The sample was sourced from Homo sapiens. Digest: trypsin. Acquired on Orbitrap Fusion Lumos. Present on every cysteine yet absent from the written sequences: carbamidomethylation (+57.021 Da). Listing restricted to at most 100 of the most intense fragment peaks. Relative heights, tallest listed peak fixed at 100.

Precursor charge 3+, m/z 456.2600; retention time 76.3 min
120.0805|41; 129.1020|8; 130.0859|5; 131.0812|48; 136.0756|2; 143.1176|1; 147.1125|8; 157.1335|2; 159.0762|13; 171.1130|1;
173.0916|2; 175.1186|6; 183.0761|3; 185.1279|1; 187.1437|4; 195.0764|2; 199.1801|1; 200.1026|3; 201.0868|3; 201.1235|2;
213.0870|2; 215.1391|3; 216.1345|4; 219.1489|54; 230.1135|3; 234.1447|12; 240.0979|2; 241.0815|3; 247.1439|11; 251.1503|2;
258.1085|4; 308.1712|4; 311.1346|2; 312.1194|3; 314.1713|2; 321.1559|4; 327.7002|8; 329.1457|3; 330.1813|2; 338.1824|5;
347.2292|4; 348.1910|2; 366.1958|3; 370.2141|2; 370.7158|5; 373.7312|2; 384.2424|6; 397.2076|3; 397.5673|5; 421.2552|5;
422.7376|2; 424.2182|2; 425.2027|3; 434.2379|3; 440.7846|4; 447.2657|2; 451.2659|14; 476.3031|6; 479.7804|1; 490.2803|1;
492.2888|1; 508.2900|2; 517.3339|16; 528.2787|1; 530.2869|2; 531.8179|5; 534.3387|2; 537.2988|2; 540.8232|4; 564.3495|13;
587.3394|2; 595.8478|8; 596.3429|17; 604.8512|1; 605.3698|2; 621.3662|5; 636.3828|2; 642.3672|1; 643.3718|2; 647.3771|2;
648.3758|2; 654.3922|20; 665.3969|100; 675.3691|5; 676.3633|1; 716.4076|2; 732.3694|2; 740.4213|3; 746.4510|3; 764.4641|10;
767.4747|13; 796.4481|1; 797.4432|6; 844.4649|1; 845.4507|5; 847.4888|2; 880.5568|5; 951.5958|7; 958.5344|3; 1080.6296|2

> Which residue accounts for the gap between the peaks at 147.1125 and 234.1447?
The residue matching the gap of 87.0322 is serine (S), residue mass 87.0320.

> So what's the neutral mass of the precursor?
In daltons, 1365.758, from (m/z − 1.00728) × 3.

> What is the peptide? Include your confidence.
SAQEALLHGLLSK, 99%

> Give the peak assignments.
  129.1020 y1-H2O
  130.0859 y1-NH3
  131.0812 a2
  147.1125 y1
  159.0762 b2
  216.1345 y2-H2O
  234.1447 y2
  308.1712 internal-LHG
  311.1346 internal-AQE-H2O
  314.1713 internal-EAL
  327.7002 y6^2
  329.1457 internal-AQE
  347.2292 y3
  384.2424 y7^2
  421.2552 internal-LLHG
  440.7846 y8^2
  476.3031 y9^2
  517.3339 y5
  531.8179 y10-H2O^2
  540.8232 y10^2
  595.8478 y11-H2O^2
  596.3429 y11-NH3^2
  604.8512 y11^2
  636.3828 y6-H2O
  654.3922 y6
  767.4747 y7
  880.5568 y8
  951.5958 y9
  1080.6296 y10

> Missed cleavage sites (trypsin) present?
Missed cleavages: none.